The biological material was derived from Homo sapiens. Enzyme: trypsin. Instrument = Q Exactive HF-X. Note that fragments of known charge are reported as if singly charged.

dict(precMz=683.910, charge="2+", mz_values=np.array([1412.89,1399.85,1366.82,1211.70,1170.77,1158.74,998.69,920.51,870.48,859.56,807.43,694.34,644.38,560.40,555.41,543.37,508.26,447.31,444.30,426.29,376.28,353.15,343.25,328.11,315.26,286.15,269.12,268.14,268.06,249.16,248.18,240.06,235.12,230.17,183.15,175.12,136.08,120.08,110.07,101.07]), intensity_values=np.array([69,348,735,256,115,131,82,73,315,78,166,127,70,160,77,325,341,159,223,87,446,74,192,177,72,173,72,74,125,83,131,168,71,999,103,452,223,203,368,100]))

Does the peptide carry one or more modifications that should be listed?
Yep: a TMT 6/10/11-plex tag on the N-terminus and a TMT 6/10/11-plex tag on K7.

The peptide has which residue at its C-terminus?
K = lysine.

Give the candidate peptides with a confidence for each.
(tmt)-YDWLLAK(tmt) [0.99]

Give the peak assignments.
136.08 immonium Y
230.17 intact tag
376.28 y1
447.31 y2
508.26 b2
543.37 y3-17
560.40 y3
694.34 b3
807.43 b4
859.56 y5
920.51 b5
1366.82 precursor

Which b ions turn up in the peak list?
b2, b3, b4 and b5.

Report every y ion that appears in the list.
y1, y2, y3 and y5.